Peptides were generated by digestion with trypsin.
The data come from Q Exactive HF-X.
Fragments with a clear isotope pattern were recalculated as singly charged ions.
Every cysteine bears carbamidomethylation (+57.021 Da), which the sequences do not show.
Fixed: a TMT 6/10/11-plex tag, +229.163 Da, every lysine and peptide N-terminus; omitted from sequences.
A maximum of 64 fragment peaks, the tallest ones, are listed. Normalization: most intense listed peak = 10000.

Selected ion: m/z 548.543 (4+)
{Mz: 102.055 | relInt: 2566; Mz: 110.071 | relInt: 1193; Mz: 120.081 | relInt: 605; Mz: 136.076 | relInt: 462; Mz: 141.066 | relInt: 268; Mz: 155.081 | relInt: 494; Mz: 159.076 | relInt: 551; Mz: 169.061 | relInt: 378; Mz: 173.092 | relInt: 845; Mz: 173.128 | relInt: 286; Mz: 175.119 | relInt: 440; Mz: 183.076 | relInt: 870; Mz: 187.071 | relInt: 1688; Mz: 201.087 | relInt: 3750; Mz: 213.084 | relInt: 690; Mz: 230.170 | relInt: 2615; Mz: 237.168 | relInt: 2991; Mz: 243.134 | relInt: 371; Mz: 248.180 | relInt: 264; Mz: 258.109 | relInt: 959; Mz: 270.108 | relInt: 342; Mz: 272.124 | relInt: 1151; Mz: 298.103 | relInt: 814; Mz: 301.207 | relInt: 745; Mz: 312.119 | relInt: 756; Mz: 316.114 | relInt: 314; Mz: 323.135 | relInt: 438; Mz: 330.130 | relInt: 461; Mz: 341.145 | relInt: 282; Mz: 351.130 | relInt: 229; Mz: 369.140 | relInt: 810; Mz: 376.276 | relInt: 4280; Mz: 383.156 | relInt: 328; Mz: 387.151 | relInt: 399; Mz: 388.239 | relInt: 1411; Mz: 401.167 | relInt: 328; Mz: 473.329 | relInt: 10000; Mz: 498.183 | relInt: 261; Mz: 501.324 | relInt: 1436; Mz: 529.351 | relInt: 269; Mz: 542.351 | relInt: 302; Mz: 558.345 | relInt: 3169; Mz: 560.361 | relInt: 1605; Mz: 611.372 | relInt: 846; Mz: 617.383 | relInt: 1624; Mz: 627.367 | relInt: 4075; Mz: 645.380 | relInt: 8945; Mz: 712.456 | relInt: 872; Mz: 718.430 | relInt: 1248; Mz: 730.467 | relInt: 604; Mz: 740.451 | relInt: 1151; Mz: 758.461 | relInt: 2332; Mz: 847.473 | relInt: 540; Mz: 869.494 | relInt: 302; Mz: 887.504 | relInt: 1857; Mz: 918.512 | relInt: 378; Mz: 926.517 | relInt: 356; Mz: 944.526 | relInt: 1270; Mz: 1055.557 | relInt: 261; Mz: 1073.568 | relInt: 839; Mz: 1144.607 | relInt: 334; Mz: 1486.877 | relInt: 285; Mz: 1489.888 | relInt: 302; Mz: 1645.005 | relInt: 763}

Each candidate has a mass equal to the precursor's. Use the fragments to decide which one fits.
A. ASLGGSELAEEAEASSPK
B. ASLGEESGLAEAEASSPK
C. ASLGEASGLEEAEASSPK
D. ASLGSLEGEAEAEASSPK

The answer is D. Looking at matched b and y ions, we get 13 for A, 13 for B, 12 for C and 17 for D.

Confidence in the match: high
Fragment ions: {"102.055": "immonium E", "141.066": "internal AS-H2O", "159.076": "internal AS", "169.061": "internal EG-H2O", "173.092": "internal EA-CO", "183.076": "internal EA-H2O", "187.071": "internal EG", "201.087": "internal EA", "230.170": "whole tag", "237.168": "y2++", "243.134": "internal LE", "258.109": "internal GEA", "272.124": "internal AEA", "298.103": "internal EGE-H2O", "301.207": "b1", "312.119": "internal EAE-H2O", "316.114": "internal EGE", "330.130": "internal EAE", "376.276": "y1", "387.151": "internal EGEA", "388.239": "b2", "401.167": "internal EAEA", "473.329": "y2", "501.324": "b3", "542.351": "y3-H2O", "558.345": "b4", "560.361": "y3", "617.383": "a5", "627.367": "b5-H2O", "645.380": "b5", "718.430": "y5", "730.467": "a6", "740.451": "b6-H2O", "758.461": "b6", "847.473": "y6", "869.494": "b7-H2O", "887.504": "b7", "918.512": "y7", "926.517": "b8-H2O", "944.526": "b8", "1055.557": "b9-H2O", "1073.568": "b9", "1144.607": "b10"}